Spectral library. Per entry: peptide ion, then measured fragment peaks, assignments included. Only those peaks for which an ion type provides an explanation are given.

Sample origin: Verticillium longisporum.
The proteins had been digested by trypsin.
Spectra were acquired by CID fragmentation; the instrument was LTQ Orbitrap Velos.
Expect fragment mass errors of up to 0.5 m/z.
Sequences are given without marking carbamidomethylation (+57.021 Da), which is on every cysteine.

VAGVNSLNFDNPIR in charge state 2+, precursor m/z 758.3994
385.41 48 y3
441.06 13 b5
499.31 61 y4
595.33 13 y10++
614.38 46 y5
623.27 14 b7-H2O
624.32 18 b7-NH3
641.53 14 b7
673.41 18 y12++
738.37 16 b8-NH3
744.36 11 y6-NH3
749.41 55 prec-H2O++
875.55 100 y7
885.35 21 b9-NH3
902.38 11 b9
988.45 48 y8
1017.30 22 b10
1075.58 55 y9
1114.46 23 b11-NH3
1131.47 26 b11
1189.56 100 y10
1341.65 14 b13
1345.79 11 y12
Probability correct: 99%

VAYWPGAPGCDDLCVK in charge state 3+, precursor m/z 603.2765
520.23 20 b4
521.25 2 b4 13C
532.40 100 y9++
645.00 85 y12++
674.50 4 b6
737.98 3 y13++
745.29 32 b7
746.37 5 b7 13C
749.48 2 y6
782.20 2 b14++
810.54 3 y14-H2O++
819.54 2 y14++
1063.55 3 y9
Probability correct: 99%

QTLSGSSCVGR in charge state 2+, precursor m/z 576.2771
232.23 5 y2
331.40 2 y3
461.95 2 y9++
491.25 4 y4
557.45 10 b6-NH3
567.31 100 prec-H2O++
665.45 4 y6
722.45 9 y7
809.44 8 y8
922.58 4 y9
Probability correct: 99%